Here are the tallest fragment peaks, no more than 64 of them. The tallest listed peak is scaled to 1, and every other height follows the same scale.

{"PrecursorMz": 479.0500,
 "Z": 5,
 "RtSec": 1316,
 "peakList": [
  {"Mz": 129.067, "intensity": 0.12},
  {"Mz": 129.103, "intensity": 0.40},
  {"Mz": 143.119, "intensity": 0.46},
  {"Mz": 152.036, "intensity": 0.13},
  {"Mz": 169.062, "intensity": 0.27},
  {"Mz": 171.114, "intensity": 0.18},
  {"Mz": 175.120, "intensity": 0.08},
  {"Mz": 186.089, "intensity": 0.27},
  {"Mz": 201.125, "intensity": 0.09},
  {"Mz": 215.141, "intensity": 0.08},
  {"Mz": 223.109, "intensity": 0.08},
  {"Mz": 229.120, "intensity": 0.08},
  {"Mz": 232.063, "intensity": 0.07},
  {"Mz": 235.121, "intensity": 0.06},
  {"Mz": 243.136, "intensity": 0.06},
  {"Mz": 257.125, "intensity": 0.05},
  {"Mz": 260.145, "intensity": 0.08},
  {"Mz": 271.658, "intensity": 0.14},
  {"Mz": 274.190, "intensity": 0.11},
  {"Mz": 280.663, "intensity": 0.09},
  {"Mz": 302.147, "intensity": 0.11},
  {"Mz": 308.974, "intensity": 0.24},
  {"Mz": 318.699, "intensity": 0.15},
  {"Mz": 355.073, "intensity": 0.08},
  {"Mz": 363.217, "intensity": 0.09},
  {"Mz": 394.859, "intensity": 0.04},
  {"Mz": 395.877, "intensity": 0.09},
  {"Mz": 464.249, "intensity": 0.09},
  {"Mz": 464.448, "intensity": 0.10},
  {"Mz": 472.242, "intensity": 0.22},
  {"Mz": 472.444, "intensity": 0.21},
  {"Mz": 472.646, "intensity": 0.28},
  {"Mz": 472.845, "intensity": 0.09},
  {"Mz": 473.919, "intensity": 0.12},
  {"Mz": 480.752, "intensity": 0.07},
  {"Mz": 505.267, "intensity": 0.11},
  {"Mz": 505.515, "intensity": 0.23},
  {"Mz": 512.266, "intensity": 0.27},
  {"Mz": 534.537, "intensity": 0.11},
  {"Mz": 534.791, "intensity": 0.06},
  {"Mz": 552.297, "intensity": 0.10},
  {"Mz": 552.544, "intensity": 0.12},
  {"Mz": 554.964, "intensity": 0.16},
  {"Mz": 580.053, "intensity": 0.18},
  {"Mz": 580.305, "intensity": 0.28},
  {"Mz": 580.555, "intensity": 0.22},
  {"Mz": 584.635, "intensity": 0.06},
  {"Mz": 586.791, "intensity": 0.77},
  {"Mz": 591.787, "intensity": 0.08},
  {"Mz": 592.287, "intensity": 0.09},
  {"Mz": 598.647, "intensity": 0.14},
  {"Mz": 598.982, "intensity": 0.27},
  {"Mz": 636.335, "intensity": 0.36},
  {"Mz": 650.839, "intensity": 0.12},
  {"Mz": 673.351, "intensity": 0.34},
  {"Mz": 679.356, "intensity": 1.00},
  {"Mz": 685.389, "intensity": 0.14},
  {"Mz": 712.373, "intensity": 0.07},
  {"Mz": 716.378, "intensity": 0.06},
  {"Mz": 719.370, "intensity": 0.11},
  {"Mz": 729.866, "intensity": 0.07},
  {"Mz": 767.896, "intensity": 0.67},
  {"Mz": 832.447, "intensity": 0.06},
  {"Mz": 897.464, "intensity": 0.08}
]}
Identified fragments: y1 +R at 175.120; y4^2 +EKQ at 280.663; y7^2 +RED at 480.752; y9^2 +PD at 586.791; y10^2 +K at 650.839; y11^2 +H at 719.370; y12^2 +P at 767.896; y12^3 at 512.266; y13^3 +K at 554.964; y14^2 +M at 897.464; y14^3 at 598.647; y15^3 +L at 636.335; y16^3 +E at 679.356; y17^3 +V at 712.373; b2 +GQ at 186.089; b3 +A at 257.125; b13^2 at 716.378; y4-H2O^2 at 271.658; y7-NH3^2 at 472.242; b2-NH3 at 169.062; internal AV-CO at 143.119; internal AV at 171.114; internal VE-CO at 201.125; internal EL-CO at 215.141; internal VE at 229.120; internal PH at 235.121; internal EL at 243.136; internal MK at 260.145; internal KPH at 363.217; y14^3 isotope at 598.982
Proposed peptide: GQAVELMKPHKPDREDEKQR
Confidence: 90%
PTMs: none | Molecular formula: C100H167N33O33S | Theoretical neutral mass: 2390.2125 Da | Intensity explained: 58% | Bonds covered: 13 of 19 | Protein: Protein phosphatase 1E (PPM1E, Q8WY54) | Residues: 358-377

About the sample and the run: The analysed material came from Homo sapiens. Enzymatic digestion was performed using trypsin. MS2 fragmentation method: HCD.